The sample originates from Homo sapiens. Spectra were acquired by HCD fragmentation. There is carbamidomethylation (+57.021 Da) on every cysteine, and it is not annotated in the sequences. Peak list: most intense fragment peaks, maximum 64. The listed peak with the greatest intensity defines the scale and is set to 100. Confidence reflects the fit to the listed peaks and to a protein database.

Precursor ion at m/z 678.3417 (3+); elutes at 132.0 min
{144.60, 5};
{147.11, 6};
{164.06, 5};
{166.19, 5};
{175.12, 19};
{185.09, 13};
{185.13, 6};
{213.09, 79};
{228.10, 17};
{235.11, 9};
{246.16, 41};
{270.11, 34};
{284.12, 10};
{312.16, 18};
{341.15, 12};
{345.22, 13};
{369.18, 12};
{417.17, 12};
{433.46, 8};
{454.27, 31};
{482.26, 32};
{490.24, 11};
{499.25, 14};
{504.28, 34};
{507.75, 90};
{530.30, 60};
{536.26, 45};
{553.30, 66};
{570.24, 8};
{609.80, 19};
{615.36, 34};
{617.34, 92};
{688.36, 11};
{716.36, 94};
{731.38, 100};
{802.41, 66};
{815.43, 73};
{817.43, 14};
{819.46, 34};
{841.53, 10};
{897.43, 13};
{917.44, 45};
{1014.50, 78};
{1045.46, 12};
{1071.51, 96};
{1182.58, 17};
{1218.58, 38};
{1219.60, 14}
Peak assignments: 175.12 y1 +R | 246.16 y2 +A | 345.22 y3 +V | 530.30 y5 +GQ | 617.34 y6 +S | 731.38 y7 +N | 802.41 y8 +A | 917.44 y9 +D | 1014.50 y10 +P | 507.75 y10++ | 1071.51 y11 +G | 536.26 y11++ | 1218.58 y12 +F | 609.80 y12++ | 213.09 b2 +PD | 312.16 b3 +V | 369.18 b4 +G | 482.26 b5 +L | 553.30 b6 +A | 716.36 b7 +Y | 815.43 b8 +V | 499.25 y10-NH3++ | 185.09 a2 | 454.27 a5 | 688.36 a7 | 185.13 internal-LA | 235.11 internal-AY | 270.11 internal-GPD | 284.12 internal-PDA | 341.15 internal-GPDA | 417.17 internal-FGPD
Candidates, best first:
* PDVGLAYVFGPDANSGQVAR | 99%
Modifications: none
Calculated mass: 2032.0014 Da
Error: +0.9 ppm
Matched intensity: 84%
Bonds covered: 17 of 19
Protein: Collagen alpha-1(XVIII) chain (COL18A1, P39060)
Position in protein: 477-496
Taxon: Homo sapiens